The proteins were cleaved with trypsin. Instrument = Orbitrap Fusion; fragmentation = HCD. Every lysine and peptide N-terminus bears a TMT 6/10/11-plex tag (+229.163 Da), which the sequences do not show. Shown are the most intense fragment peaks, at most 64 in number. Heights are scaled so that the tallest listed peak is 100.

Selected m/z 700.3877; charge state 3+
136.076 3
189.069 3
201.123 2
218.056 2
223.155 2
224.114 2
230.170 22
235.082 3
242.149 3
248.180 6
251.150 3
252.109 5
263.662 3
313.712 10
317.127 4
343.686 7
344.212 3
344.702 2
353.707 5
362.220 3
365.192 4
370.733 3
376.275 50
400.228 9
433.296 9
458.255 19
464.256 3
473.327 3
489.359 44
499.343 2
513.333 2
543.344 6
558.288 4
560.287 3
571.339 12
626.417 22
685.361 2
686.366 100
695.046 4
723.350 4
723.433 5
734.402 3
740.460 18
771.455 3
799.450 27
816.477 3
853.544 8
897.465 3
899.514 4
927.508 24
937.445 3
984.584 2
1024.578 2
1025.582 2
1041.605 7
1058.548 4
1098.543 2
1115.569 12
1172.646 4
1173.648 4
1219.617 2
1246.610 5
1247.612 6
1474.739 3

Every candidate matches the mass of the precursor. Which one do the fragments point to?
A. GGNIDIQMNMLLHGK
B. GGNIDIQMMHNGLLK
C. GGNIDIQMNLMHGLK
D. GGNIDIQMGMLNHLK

D, sequence GGNIDIQMGMLNHLK. Count of matched b and y ions: 11 for A, 11 for B, 11 for C and 19 for D.

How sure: 99%
Fragment ions: 189.07 MG internal, 223.16 HL-CO internal, 224.11 NH-CO internal, 230.17 cleaved tag, 242.15 IQ internal, 251.15 HL internal, 252.11 NH internal, 313.71 y3²⁺, 317.13 QMG internal, 344.21 b2, 362.22 y4-NH3²⁺, 365.19 LNH internal, 370.73 y4²⁺, 376.28 y1, 458.26 b3, 489.36 y2, 543.34 a4, 571.34 b4, 626.42 y3, 686.37 b5, 723.43 y4-NH3, 740.46 y4, 771.46 a6, 799.45 b6, 853.54 y5, 899.51 a7, 927.51 b7, 984.58 y6, 1024.58 y7-NH3, 1025.58 y7-NH3 isotope, 1041.61 y7, 1058.55 b8, 1098.54 b9-NH3, 1115.57 b9, 1172.65 y8, 1173.65 y8 isotope, 1246.61 b10, 1247.61 b10 isotope